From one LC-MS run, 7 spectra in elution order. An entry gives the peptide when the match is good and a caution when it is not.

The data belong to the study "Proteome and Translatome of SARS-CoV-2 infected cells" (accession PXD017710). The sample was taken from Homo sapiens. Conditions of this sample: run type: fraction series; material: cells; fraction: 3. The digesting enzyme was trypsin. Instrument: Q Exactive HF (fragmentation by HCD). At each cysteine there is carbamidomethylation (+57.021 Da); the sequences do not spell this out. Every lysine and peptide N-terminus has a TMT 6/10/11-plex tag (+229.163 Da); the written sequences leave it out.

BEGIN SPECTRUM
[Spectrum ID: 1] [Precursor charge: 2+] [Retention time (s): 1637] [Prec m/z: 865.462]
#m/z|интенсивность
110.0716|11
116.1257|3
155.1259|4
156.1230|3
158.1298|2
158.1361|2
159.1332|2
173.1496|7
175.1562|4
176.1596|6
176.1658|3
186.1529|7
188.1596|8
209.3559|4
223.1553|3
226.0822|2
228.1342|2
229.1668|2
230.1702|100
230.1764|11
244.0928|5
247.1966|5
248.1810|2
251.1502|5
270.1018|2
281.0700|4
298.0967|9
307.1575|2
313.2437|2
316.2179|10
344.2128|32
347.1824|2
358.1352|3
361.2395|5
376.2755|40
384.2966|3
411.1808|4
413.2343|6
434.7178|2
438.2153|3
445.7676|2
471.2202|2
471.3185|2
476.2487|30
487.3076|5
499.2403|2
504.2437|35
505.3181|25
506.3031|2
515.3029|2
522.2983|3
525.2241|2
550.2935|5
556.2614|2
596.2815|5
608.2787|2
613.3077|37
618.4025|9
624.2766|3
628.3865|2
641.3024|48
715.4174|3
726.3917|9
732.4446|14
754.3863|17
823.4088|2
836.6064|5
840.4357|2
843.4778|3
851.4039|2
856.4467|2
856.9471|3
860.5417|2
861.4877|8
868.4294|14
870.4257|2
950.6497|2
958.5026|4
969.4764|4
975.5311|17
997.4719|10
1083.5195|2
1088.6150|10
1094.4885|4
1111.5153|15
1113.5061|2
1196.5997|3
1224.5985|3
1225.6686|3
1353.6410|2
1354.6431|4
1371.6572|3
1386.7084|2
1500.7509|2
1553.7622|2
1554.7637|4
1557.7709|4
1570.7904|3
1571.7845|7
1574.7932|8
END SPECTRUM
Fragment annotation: y1 +K 376.28; y2 +E 505.32; y3 +I 618.40; y4 +N 732.44; y5 +E 861.49; y6 +N 975.53; y7 +L 1088.62; y8 +H 1225.67; b1 +N 344.21; b2 +C 504.24; b3 +H 641.30; b4 +L 754.39; b5 +N 868.43; b5 2+ 434.72; b6 +E 997.47; b6 2+ 499.24; b7 +N 1111.52; b7 2+ 556.26; b8 +I 1224.60; b9 +E 1353.64; y2-H2O 487.31; y4-NH3 715.42; y5-H2O 843.48; y6-NH3 958.50; b3-NH3 624.28; b5-NH3 851.40; b7-NH3 1094.49; a1 316.22; a2 476.25; a3 613.31; a4 726.39; a5 840.44; a6 969.48; a7 1083.52; a8 1196.60; precursor-NH3 2+ 856.45; internal HL-CO 223.16; internal NE-H2O 226.08; internal LN 228.13; internal NE 244.09; internal HL 251.15; internal CH-CO 270.10; internal CH 298.10; internal NEN 358.14; internal CHL 411.18; internal LNEN 471.22; internal CHLN 525.22; Imm-H 110.07; cleaved tag 230.17; precursor-NH3 2+ 13C 856.95; b9 13C 1354.64
Rank 1: NCHLNENIEK selected as M+1 (confidence 0.99)
Modifications: only the fixed ones | Backbone bonds with an ion: 9 of 9 | Stretches of unproven order: none

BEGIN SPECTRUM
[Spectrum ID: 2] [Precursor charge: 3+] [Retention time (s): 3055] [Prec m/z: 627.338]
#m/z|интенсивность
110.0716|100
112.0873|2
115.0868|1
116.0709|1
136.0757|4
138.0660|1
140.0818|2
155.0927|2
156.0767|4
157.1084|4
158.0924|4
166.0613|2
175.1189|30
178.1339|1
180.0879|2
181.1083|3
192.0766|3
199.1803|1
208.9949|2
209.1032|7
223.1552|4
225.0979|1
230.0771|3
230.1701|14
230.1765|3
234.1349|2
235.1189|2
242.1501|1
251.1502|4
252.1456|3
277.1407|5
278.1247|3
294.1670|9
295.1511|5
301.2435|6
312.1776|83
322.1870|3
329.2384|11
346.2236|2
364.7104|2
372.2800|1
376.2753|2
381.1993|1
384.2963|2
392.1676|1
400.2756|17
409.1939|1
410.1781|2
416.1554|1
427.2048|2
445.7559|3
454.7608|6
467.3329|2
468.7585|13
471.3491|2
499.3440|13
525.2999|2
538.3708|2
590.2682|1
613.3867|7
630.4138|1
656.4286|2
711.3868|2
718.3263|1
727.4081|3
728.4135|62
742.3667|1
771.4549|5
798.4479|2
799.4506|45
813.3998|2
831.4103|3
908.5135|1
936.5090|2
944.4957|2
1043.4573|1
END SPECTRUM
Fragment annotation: y1 +R 175.12; y2 +H 312.18; y3 +N[Deamidated] 427.20; y4 +Y 590.27; y5 +Q 718.33; y6 +L 831.41; y7 +L 944.50; b1 +V 329.24; b2 +A 400.28; b3 +V 499.34; b4 +N 613.39; b5 +D 728.41; b6 +A 799.45; b7 +H 936.51; b7 2+ 468.76; b8 2+ +L 525.30; b11 2+ +LQY 727.41; y1-H2O 157.11; y1-NH3 158.09; y2-H2O 294.17; y2-NH3 295.15; y3-H2O 409.19; y3-NH3 410.18; b5-NH3 711.39; a1 301.24; a2 372.28; a3 471.35; a6 771.45; a7 908.51; internal AH-CO 181.11; internal AH 209.10; internal HL-CO 223.16; internal ND 230.08; internal LQ 242.15; internal HL 251.15; internal AHL 322.19; internal YN[Deamidated]H 416.16; Imm-H 110.07; Imm-R-NH3 112.09; Imm-Y 136.08; cleaved tag 230.17
Rank 1: VAVNDAHLLQYN[Deamidated]HR (confidence 0.99)
Modifications: deamidation on N12 | Backbone bonds with an ion: 13 of 13 | Source protein: Galectin-3 (LGALS3, P17931) | Residues: 211-224 | Stretches of unproven order: none

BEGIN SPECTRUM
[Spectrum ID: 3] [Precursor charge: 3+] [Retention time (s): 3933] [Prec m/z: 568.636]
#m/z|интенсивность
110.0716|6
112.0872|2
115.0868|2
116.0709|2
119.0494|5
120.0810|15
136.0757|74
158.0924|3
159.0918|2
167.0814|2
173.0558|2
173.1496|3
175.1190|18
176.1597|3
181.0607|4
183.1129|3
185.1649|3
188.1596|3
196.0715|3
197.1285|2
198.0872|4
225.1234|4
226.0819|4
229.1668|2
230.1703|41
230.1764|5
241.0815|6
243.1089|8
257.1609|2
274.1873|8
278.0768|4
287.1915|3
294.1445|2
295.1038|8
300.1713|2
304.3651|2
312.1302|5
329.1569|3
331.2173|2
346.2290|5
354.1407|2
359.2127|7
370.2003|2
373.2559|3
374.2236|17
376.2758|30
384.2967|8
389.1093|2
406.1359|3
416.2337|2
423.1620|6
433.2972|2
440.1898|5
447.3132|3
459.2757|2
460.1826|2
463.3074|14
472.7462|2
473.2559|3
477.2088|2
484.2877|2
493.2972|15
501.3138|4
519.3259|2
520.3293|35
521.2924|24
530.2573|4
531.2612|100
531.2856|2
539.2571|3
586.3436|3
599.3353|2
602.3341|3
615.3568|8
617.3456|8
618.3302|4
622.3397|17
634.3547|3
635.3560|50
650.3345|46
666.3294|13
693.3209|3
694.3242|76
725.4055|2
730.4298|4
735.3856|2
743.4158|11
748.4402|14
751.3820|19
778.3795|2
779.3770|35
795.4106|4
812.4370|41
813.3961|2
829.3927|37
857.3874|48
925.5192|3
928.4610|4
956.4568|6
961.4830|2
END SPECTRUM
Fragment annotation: y1 +K 376.28; y2 +S 463.31; y3 +G 520.33; y4 +N[Deamidated] 635.36; y5 +L 748.44; b1 +E 359.21; b2 +G 416.23; b3 +D 531.26; b4 +Y 694.32; b5 +Y 857.39; b6 +V 956.46; y4-H2O 617.35; y4-NH3 618.33; y5-H2O 730.43; a1 331.22; a4 666.33; a5 829.39; a6 928.46; internal GD 173.06; Imm-Y 136.08; cleaved tag 230.17
Rank 1: EGDYYVLN[Deamidated]GSK (confidence 0.90)
Modifications: deamidation on N8 | Backbone bonds with an ion: 10 of 10 | Source protein: Short/branched chain specific acyl-CoA dehydrogenase, mitochondrial (ACADSB, P45954) | Residues: 195-205 | Stretches of unproven order: none

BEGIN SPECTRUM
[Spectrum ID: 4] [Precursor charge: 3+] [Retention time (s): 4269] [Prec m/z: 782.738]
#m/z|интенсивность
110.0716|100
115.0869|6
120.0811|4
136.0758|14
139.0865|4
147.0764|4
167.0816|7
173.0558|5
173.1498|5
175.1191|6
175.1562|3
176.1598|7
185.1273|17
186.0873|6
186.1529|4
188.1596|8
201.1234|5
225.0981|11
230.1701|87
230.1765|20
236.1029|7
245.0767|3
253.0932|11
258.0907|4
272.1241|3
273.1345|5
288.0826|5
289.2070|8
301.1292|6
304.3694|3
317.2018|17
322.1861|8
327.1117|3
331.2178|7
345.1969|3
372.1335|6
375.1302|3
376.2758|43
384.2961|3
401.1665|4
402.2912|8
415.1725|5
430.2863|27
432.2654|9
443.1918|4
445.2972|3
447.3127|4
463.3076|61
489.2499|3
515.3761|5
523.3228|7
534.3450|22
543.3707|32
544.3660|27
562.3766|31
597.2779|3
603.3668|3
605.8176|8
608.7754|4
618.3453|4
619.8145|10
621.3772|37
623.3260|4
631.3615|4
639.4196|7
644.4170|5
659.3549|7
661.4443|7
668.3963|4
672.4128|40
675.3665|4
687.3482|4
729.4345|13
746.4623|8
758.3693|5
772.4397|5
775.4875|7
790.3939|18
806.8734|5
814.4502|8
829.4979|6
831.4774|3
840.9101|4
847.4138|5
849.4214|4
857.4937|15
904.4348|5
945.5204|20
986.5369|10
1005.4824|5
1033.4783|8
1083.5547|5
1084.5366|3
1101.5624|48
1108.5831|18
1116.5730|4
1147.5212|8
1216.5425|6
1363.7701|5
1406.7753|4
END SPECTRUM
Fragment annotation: y1 +K 376.28; y2 +S 463.31; y3 +A 534.35; y4 +S 621.38; y6 +N[Ammonia-loss]L 831.48; y7 +N 945.52; y8 +Y 1108.58; y9 2+ +H 623.33; b1 +S 317.20; b2 +L 430.29; b3 +L 543.37; b4 +E 672.41; b5 +G 729.43; b6 +Q 857.49; b7 +E 986.54; b8 +D 1101.56; b9 2+ +H 619.81; b11 2+ +YN 758.37; b12 2+ +N[Ammonia-loss] 806.87; y2-H2O 445.30; y4-H2O 603.37; y6-NH3 814.45; b8-H2O 1083.55; b8-NH3 1084.54; a1 289.21; a2 402.29; a3 515.38; a4 644.42; a6 829.50; internal GQ 186.09; internal LS 201.12; internal DH-CO 225.10; internal ED 245.08; internal DH 253.09; internal HY-CO 273.13; internal HY 301.13; internal YNN[Ammonia-loss] 375.13; internal HYN 415.17; Imm-H 110.07; Imm-Y 136.08; cleaved tag 230.17
Rank 1: SLLEGQEDHYNN[Ammonia-loss]LSASK (confidence 0.75)

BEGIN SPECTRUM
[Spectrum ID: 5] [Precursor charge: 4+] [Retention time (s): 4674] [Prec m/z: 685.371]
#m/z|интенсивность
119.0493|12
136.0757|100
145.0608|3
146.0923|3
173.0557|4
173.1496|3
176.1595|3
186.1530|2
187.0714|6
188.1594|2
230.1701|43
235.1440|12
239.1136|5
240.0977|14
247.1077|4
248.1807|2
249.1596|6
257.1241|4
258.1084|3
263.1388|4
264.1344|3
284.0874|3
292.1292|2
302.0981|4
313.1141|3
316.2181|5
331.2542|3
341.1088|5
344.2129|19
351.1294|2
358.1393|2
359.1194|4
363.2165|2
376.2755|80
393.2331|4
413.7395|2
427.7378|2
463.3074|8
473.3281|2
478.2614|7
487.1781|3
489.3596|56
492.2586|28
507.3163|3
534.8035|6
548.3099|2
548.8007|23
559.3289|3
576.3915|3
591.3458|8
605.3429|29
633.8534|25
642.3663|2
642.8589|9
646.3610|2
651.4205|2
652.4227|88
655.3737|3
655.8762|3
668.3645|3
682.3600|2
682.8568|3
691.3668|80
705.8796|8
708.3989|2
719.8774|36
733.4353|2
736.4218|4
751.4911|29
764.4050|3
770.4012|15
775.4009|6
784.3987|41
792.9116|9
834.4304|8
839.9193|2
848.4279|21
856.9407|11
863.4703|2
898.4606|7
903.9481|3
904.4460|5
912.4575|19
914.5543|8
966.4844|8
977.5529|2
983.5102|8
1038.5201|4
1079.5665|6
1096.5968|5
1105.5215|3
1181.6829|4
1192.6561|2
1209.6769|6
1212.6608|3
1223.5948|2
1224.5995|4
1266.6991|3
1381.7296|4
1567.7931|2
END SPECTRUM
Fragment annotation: y1 +K 376.28; y2 +L 489.36; y3 +Y 652.42; y4 +V 751.49; y5 +Y 914.55; b1 +N 344.21; b4 2+ +PQR 363.22; b5 2+ +E 427.74; b6 +E 983.51; b6 2+ 492.26; b7 +I 1096.60; b7 2+ 548.80; b8 +I 1209.68; b8 2+ 605.34; b9 +G 1266.70; b9 2+ 633.85; b10 +N[Deamidated] 1381.73; b10 2+ 691.37; b11 2+ +G 719.88; b12 +E 1567.79; b12 2+ 784.40; b13 2+ +Q 848.43; b14 2+ +Q 912.46; b4-NH3 708.40; b6-NH3 966.48; b7-NH3 1079.57; b8-NH3 1192.66; b10-H2O 2+ 682.36; b10-NH3 2+ 682.86; b12-H2O 2+ 775.40; b13-NH3 2+ 839.92; b14-NH3 2+ 903.95; a1 316.22; a8 1181.68; internal GN[Deamidated]-CO 145.06; internal GN[Deamidated] 173.06; internal GE 187.07; internal YV-CO 235.14; internal EQ-H2O 240.10; internal QQ 257.12; internal EQ 258.11; internal YV 263.14; internal QY-CO 264.13; internal N[Deamidated]GE-H2O 284.09; internal QY 292.13; internal N[Deamidated]GE 302.10; internal GN[Deamidated]GE 359.12; Imm-Y 136.08; cleaved tag 230.17; b14-NH3 2+ 13C 904.45
Rank 1: NPQREEIIGN[Deamidated]GEQQYVYLK selected as M+1 (confidence 0.90)
Modifications: deamidation on N10 | Backbone bonds with an ion: 16 of 18 | Source protein: Endoribonuclease LACTB2 (LACTB2, Q53H82) | Residues: 107-125 | Stretches of unproven order: P2-R4

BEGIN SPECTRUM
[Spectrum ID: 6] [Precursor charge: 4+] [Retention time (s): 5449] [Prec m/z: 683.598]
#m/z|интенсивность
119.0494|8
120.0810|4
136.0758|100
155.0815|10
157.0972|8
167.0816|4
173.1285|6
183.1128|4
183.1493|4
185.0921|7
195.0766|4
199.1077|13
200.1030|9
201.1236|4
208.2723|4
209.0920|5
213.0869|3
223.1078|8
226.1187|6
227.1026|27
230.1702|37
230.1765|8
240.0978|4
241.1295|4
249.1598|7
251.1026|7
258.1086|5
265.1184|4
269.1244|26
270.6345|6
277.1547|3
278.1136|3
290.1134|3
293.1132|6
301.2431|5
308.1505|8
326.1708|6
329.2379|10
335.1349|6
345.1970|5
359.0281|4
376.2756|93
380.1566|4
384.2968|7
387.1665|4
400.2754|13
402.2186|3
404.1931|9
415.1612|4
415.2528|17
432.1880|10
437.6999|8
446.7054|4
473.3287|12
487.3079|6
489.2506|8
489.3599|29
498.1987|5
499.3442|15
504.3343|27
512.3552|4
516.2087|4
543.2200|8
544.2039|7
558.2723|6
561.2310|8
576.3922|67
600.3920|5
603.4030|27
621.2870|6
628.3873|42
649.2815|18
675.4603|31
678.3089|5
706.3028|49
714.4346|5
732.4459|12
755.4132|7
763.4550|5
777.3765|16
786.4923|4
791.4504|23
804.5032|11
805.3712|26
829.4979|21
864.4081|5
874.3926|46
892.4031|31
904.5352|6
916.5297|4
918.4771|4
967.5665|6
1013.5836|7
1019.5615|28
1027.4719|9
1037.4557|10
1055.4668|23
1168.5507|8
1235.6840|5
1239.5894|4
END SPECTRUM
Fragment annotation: y1 +K 376.28; y2 +I 489.36; y3 +S 576.39; y4 +V 675.46; y5 +E 804.50; y6 +Y 967.57; y9 +PGN 1235.68; b1 +N[Deamidated] 345.20; b2 +G 402.22; b3 +S 489.25; b4 +C 649.28; b5 +G 706.30; b6 +V 805.37; b7 +S 892.40; b8 +Y 1055.47; b9 +I 1168.55; b10 +A 1239.59; y5-H2O 786.49; b7-H2O 874.39; b8-H2O 1037.46; a4 621.29; a5 678.31; a6 777.38; a7 864.41; a8 1027.47; internal PG 155.08; internal GV 157.10; internal SI-CO 173.13; internal SI-H2O 183.11; internal EP-CO 199.11; internal AQ 200.10; internal SI 201.12; internal EP-H2O 209.09; internal SY-CO 223.11; internal EP 227.10; internal QE-H2O 240.10; internal YI-CO 249.16; internal SY 251.10; internal QE 258.11; internal YE-CO 265.12; internal PGN 269.12; internal YI 277.15; internal NY 278.11; internal YE 293.11; internal GNY 335.13; internal PGNY 432.19; internal PGNYE 561.23; Imm-Y 136.08; cleaved tag 230.17
Rank 1: N[Deamidated]GSCGVSYIAQEPGNYEVSIK (confidence 0.99)
Modifications: deamidation on N1 | Backbone bonds with an ion: 17 of 20 | Source protein: Filamin-B (FLNB, O75369) | Residues: 2245-2265 | Stretches of unproven order: Q11-E12, P13-N15

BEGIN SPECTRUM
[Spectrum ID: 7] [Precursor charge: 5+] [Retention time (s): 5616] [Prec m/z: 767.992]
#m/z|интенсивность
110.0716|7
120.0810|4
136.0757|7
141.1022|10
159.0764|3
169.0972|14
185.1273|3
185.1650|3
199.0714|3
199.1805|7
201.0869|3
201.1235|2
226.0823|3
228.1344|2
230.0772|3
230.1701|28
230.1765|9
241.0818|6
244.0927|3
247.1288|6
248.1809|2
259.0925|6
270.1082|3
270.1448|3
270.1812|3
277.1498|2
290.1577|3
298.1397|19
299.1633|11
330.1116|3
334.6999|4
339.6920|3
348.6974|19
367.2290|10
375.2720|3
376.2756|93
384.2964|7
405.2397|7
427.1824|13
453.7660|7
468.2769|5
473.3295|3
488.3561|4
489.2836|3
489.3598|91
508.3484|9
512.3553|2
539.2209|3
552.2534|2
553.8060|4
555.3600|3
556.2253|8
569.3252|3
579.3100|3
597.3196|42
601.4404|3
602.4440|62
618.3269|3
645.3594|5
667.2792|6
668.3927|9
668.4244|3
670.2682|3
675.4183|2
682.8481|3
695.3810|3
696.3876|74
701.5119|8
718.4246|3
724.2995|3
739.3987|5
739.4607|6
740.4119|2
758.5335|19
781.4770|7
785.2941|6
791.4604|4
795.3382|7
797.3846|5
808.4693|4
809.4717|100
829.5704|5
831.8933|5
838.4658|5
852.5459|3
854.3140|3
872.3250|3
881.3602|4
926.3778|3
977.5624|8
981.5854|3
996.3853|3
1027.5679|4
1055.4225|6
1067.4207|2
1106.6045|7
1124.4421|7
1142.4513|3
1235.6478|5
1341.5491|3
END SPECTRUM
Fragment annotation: y1 +K 376.28; y2 +I 489.36; y3 +L 602.44; y4 +V 701.51; y5 +G 758.53; y6 +A 829.57; b1 +H 367.23; b2 +T 468.28; b3 +E 597.32; b3 2+ 299.16; b4 +V 696.39; b4 2+ 348.70; b5 +L 809.47; b5 2+ 405.24; b6 2+ +P 453.77; b7 +A 977.56; b7 2+ 489.28; b8 +E 1106.60; b8 2+ 553.81; b9 +E 1235.65; b9 2+ 618.33; b10 2+ +E 682.85; b12 2+ +ND 797.38; b3-H2O 579.31; b3-H2O 2+ 290.16; b4-H2O 2+ 339.69; b5-H2O 791.46; b13-H2O 2+ 831.89; a3 569.33; a4 668.39; a5 781.48; internal PA-CO 141.10; internal GT 159.08; internal PA 169.10; internal AE 201.09; internal SL 201.12; internal EN-H2O 226.08; internal AGV 228.13; internal ND 230.08; internal EE-H2O 241.08; internal EN 244.09; internal EE 259.09; internal GVL 270.18; internal PAE 298.14; internal PAEE 427.18; internal PAEEE 556.23; internal PAEEEN 670.27; Imm-H 110.07; cleaved tag 230.17
Rank 1: HTEVLPAEEENDSLGADGTHGAGAMESAAGVLIK selected as M+1 (confidence 0.99)
Modifications: only the fixed ones | Backbone bonds with an ion: 17 of 33 | Source protein: Enhancer of mRNA-decapping protein 4 (EDC4, Q6P2E9) | Residues: 474-507 | Stretches of unproven order: N11-D12, S13-A28